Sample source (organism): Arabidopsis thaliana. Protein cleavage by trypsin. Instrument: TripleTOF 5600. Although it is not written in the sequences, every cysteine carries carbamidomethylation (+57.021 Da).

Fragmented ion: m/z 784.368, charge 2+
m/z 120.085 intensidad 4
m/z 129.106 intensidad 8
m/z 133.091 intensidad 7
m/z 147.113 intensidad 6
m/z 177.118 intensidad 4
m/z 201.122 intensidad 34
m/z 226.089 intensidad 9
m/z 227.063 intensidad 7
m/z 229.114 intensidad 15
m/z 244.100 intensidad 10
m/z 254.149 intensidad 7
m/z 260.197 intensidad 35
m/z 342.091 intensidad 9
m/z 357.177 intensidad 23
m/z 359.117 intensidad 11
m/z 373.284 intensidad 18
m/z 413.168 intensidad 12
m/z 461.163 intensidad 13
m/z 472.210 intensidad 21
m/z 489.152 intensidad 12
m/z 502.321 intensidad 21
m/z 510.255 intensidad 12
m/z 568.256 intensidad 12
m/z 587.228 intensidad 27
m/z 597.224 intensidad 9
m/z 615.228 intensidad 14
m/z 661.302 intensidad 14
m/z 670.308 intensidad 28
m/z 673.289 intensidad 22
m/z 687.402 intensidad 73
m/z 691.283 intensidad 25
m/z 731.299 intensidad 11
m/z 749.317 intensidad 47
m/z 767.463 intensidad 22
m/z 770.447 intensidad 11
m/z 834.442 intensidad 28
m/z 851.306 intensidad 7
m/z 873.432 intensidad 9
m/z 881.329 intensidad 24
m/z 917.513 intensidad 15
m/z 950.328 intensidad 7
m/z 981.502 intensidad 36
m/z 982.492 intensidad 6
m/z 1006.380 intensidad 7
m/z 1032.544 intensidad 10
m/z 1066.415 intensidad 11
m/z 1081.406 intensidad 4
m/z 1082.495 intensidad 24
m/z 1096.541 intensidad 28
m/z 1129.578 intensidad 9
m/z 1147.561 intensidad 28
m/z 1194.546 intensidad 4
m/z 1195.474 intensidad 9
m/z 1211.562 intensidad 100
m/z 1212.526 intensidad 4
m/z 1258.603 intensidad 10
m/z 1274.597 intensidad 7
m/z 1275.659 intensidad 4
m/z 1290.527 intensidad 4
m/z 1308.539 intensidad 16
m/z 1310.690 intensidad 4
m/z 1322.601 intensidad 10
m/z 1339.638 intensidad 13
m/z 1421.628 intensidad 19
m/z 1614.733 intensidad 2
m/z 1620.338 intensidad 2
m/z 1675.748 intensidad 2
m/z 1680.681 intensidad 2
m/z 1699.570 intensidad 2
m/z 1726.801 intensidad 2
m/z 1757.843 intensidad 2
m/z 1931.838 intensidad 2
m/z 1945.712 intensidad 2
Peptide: DLQDDFM(ox)GGAEIIK (0.99)
PTMs: oxidation on M7 | Backbone bonds with an ion: 10 of 13 | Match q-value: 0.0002 | Taxon: Arabidopsis thaliana | Neutral mass: 1566.721 Da
Matched peaks:
y1 147.113
y2 260.197
y3 373.284
y4 502.321
y7 687.402
y8 834.442
y9 981.502
y10 1096.541
y11 1211.562
y12 1339.638
y12++ 670.308
b2 229.114
b3 357.177
b4 472.210
b5 587.228
b7 881.329
b10 1066.415
b11 1195.474
b12 1308.539
b13 1421.628
y8-CH4SO 770.447
y9-CH4SO 917.513
y11-CH4SO 1147.561
y11-NH3 1194.546
y12-NH3 1322.601
y12-H2O++ 661.302
b12-H2O 1290.527
a2 201.122
internal QDD 359.117